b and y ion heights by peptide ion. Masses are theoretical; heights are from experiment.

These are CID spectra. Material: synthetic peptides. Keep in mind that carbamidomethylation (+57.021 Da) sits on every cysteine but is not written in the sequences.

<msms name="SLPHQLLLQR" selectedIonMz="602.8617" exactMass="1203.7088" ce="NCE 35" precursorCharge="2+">
<mass>175.119 201.123 282.150 298.176 303.178 321.719 395.235 416.262 435.235 454.277 502.804 515.806 529.346 559.346 563.294 642.430 676.378 770.488 789.462 902.546 907.547 1004.600 1030.604</mass>
<abundance>3 3 1 2 11 1 1 38 13 42 999 1 30 7 10 40 11 90 18 10 22 48 9</abundance>
<ann>"y1" "b2" "b5 2+" "b3" "y2" "y5 2+" "b7 2+" "y3" "b4" "y7 2+" "y8 2+" "b9 2+" "y4" "y9 2+" "b5" "y5" "b6" "y6" "b7" "b8" "y7" "y8" "b9"</ann>
</msms>

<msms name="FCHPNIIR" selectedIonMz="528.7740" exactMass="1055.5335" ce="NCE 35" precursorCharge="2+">
<mass>175.119 258.169 288.203 306.695 308.106 375.224 385.176 401.287 445.165 455.240 515.330 542.218 612.383 656.261 749.442 769.345 882.429 909.472</mass>
<abundance>24 3 31 24 157 850 1 23 362 124 50 3 999 10 652 35 57 8</abundance>
<ann>"y1" "y4 2+" "y2" "y5 2+" "b2" "y6 2+" "b6 2+" "y3" "b3" "y7 2+" "y4" "b4" "y5" "b5" "y6" "b6" "b7" "y7"</ann>
</msms>

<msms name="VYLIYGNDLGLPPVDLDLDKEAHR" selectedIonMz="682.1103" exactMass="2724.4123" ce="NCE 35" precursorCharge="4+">
<mass>192.111 214.122 263.139 290.159 312.178 320.680 328.502 366.196 376.223 378.193 383.215 404.539 434.735 437.561 469.912 489.307 492.249 512.258 539.958 548.791 596.660 606.304 635.002 640.353 652.370 655.839 673.016 692.024 704.365 709.392 752.891 784.073 809.433 821.767 823.435 837.944 868.464 876.122 894.486 938.462 952.000 983.490 1009.021 1037.532 1051.546 1096.575 1107.588 1108.567 1175.605 1207.628 1211.601 1221.651 1617.859</mass>
<abundance>1 2 24 2 4 5 6 7 39 5 7 6 10 14 14 52 48 10 27 12 23 11 51 17 59 32 76 7 75 7 999 66 37 69 25 407 34 17 18 99 9 5 6 4 16 2 4 165 2 2 1 54 1</abundance>
<ann>"y3 2+" "y5 3+" "b2" "y7 3+" "y2" "y5 2+" "y8 3+" "y9 3+" "b3" "y6 2+" "y3" "y10 3+" "y7 2+" "y11 3+" "y12 3+" "b4" "y8 2+" "y4" "y14 3+" "y9 2+" "y16 3+" "y10 2+" "y17 3+" "y5" "b5" "y11 2+" "y18 3+" "y19 3+" "y12 2+" "b6" "y13 2+" "y21 3+" "y14 2+" "y22 3+" "b7" "y15 2+" "y7" "y23 3+" "y16 2+" "b8" "y17 2+" "y8" "y18 2+" "y19 2+" "b9" "y9" "b20 2+" "b10" "y21 2+" "b22 2+" "y10" "b11" "y14"</ann>
</msms>

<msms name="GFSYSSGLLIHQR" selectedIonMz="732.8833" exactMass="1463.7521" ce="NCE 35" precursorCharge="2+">
<mass>205.097 292.129 303.178 390.248 418.759 440.236 455.193 462.275 505.791 542.225 553.320 581.798 587.322 629.257 630.838 666.405 686.278 704.373 779.489 799.362 836.510 912.446 923.542 1010.574 1025.530 1162.589 1173.637 1260.670 1290.648 1407.738</mass>
<abundance>1 60 233 4 16 999 15 48 160 43 705 12 260 26 544 611 20 193 170 63 503 143 573 656 170 380 114 91 134 2</abundance>
<ann>"b2" "b3" "y2" "y6 2+" "y7 2+" "y3" "b4" "y8 2+" "y9 2+" "b5" "y4" "b11 2+" "y10 2+" "b6" "y11 2+" "y5" "b7" "y12 2+" "y6" "b8" "y7" "b9" "y8" "y9" "b10" "b11" "y10" "y11" "b12" "y12"</ann>
</msms>

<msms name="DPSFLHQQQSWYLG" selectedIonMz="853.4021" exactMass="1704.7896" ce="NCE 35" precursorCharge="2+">
<mass>300.119 352.187 413.198 447.187 477.227 538.266 541.257 560.271 584.773 625.298 630.312 677.812 697.330 703.846 747.362 753.357 759.344 795.889 815.886 825.389 881.415 953.448 1009.474 1081.506 1146.533 1168.538 1259.617 1354.617 1406.685 1493.717 1517.681</mass>
<abundance>2 40 40 2 2 18 4 11 5 17 2 140 11 14 4 15 837 16 999 20 4 33 6 90 15 56 7 133 3 1 17</abundance>
<ann>"b3" "y3" "b7 2+" "b4" "b8 2+" "y4" "b9 2+" "b5" "b10 2+" "y5" "y10 2+" "b11 2+" "b6" "y11 2+" "y12 2+" "y6" "b12 2+" "y13 2+" "b13 2+" "b7" "y7" "b8" "y8" "b9" "y9" "b10" "y10" "b11" "y11" "y12" "b12"</ann>
</msms>

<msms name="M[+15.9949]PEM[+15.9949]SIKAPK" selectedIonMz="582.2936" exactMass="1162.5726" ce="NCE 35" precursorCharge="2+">
<mass>244.166 245.095 315.203 322.211 374.138 395.728 425.196 443.298 460.250 460.714 508.776 509.241 521.173 556.382 608.205 643.414 721.290 790.449 849.384 919.492 920.422 1016.544 1017.474</mass>
<abundance>999 279 883 9 276 41 83 321 578 578 402 385 141 187 55 329 288 587 339 375 936 200 128</abundance>
<ann>"y2" "b2" "y3" "y6 2+" "b3" "y7 2+" "b7 2+" "y4" "y8 2+" "b8 2+" "y9 2+" "b9 2+" "b4" "y5" "b5" "y6" "b6" "y7" "b7" "y8" "b8" "y9" "b9"</ann>
</msms>

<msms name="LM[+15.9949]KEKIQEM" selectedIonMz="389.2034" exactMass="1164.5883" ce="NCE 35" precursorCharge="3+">
<mass>150.058 195.114 261.127 279.101 323.683 380.225 407.159 444.255 453.242 508.776 518.264 520.244 526.759 646.359 648.339 759.443 777.381 887.502 905.476</mass>
<abundance>199 7 147 48 55 174 8 230 58 999 195 27 89 10 10 2 2 3 1</abundance>
<ann>"y1" "b3 2+" "b2" "y2" "b5 2+" "b6 2+" "y3" "b7 2+" "y7 2+" "b8 2+" "b4" "y4" "y8 2+" "b5" "y5" "b6" "y6" "b7" "y7"</ann>
</msms>

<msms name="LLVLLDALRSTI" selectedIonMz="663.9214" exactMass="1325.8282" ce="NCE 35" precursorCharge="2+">
<mass>227.175 233.150 320.182 326.244 439.328 444.761 476.283 501.303 504.334 547.850 550.837 552.412 589.367 598.374 607.379 660.404 667.439 738.476 775.431 851.560 888.515 1001.599 1007.661 1094.693 1100.667 1195.741 1213.751</mass>
<abundance>32 23 79 45 62 2 233 3 264 49 31 93 999 220 40 2 2 95 165 157 81 75 341 81 36 52 4</abundance>
<ann>"b2" "y2" "y3" "b3" "b4" "y8 2+" "y4" "y9 2+" "b9 2+" "b10 2+" "y10 2+" "b5" "y5" "b11 2+" "y11 2+" "y6" "b6" "b7" "y7" "b8" "y8" "y9" "b9" "b10" "y10" "b11" "y11"</ann>
</msms>

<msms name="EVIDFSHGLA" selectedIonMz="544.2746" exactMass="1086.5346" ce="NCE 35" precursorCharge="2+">
<mass>203.139 229.118 260.160 316.164 342.202 373.677 397.219 430.219 443.209 457.229 479.753 484.251 499.751 604.298 631.320 691.330 746.347 828.389 859.431 885.410 958.499 998.494</mass>
<abundance>7 259 14 6 73 10 63 464 90 46 7 465 999 39 329 8 704 35 455 125 1 56</abundance>
<ann>"y2" "b2" "y3" "y6 2+" "b3" "y7 2+" "y4" "y8 2+" "b8 2+" "b4" "y9 2+" "y5" "b9 2+" "b5" "y6" "b6" "y7" "b7" "y8" "b8" "y9" "b9"</ann>
</msms>

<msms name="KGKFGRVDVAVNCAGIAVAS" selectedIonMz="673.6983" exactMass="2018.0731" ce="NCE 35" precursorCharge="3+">
<mass>231.147 276.155 314.219 347.193 387.243 444.756 460.277 461.287 494.290 517.298 518.309 529.809 579.343 588.335 636.365 674.410 716.380 748.366 751.898 773.478 779.904 780.409 836.951 853.438 862.409 872.470 888.505 917.486 922.004 945.996 957.523 961.477 987.573 1032.514 1058.611 1131.583 1157.679 1246.610 1271.722 1345.678 1559.811</mass>
<abundance>1 13 3 20 2 25 6 2 9 8 6 15 65 5 21 1 18 8 69 3 4 130 428 4 16 999 6 4 939 18 95 3 2 1 1 4 2 1 1 1 1</abundance>
<ann>"b4 2+" "y3" "b3" "y4" "b7 2+" "b8 2+" "y5" "b4" "b9 2+" "y6" "b5" "b10 2+" "b11 2+" "y7" "b12 2+" "b6" "b13 2+" "y8" "b14 2+" "b7" "y16 2+" "b15 2+" "b16 2+" "y17 2+" "y9" "b17 2+" "b8" "y18 2+" "b18 2+" "y19 2+" "b19 2+" "y10" "b9" "y11" "b10" "y12" "b11" "y13" "b12" "y14" "b15"</ann>
</msms>

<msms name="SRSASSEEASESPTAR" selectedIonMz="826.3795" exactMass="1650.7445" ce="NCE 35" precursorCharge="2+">
<mass>244.140 331.172 347.204 402.210 444.257 489.242 496.718 531.289 576.274 604.755 653.281 660.331 661.297 703.805 705.316 739.324 747.363 782.864 818.400 834.359 905.396 947.443 992.428 1076.485 1121.471 1163.517 1208.503 1250.550 1321.587 1406.603 1408.619 1477.640</mass>
<abundance>63 10 23 42 59 15 16 999 72 30 12 100 93 55 435 19 254 84 423 197 84 489 147 121 982 193 172 230 162 40 298 165</abundance>
<ann>"b2" "b3" "y3" "b4" "y4" "b5" "b10 2+" "y5" "b6" "b12 2+" "b13 2+" "y6" "y13 2+" "b14 2+" "b7" "b15 2+" "y7" "y15 2+" "y8" "b8" "b9" "y9" "b10" "y10" "b11" "y11" "b12" "y12" "y13" "b14" "y14" "b15"</ann>
</msms>